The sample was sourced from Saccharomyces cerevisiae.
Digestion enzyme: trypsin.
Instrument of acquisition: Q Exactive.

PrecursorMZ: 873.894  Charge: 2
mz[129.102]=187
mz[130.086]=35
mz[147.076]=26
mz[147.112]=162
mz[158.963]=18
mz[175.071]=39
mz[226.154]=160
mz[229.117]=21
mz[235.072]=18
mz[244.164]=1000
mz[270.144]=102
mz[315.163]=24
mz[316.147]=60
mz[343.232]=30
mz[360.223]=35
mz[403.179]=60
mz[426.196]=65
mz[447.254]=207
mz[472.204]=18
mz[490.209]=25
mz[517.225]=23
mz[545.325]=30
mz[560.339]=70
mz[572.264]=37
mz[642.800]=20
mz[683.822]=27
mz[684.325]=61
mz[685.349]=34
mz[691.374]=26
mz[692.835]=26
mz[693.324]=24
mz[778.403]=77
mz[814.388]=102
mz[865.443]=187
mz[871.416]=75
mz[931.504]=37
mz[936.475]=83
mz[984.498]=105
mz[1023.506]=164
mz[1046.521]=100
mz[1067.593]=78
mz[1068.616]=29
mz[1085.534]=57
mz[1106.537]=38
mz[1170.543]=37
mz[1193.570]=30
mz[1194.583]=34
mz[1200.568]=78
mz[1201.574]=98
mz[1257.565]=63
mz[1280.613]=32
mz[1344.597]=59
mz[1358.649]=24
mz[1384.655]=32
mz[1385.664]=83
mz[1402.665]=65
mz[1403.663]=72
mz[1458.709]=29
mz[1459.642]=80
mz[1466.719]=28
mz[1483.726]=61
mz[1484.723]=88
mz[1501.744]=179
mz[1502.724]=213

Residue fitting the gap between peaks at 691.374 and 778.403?
Observed difference: 87.029. Matching residue: serine (S). Residue mass: 87.032.

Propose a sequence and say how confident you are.
SSLDSSM(+15.99)SASSMISNVK
Chance of being right: 0.99

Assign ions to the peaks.
147.112  y1+ +K
360.223  y3+ +NV
447.254  y4+ +S
560.339  y5+ +I
691.374  y6+ +M
778.403  y7+ +S
865.443  y8+ +S
936.475  y9+ +A
1023.506  y10+ +S
1170.543  y11+ +M(+15.99)
1257.565  y12+ +S
1344.597  y13+ +S
1459.642  y14+ +D
175.071  b2+ +SS
403.179  b4+ +LD
490.209  b5+ +S
129.102  y1-H2O+
130.086  y1-NH3+
1106.537  y11-CH4SO+
1193.570  y12-CH4SO+
1280.613  y13-CH4SO+
270.144  b3-H2O+
472.204  b5-H2O+
147.076  a2+
315.163  internal ISN
316.147  internal SLD
1194.583  y12-CH4SO+ isotope

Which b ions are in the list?
b2, b4 and b5.

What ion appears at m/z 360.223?
Ion y3+ is the peak at m/z 360.223: the last 3 residues (NVK), charge 1+.

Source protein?
Vacuolar transporter chaperone complex subunit 2 (VTC2, P43585), residues 480 to 496.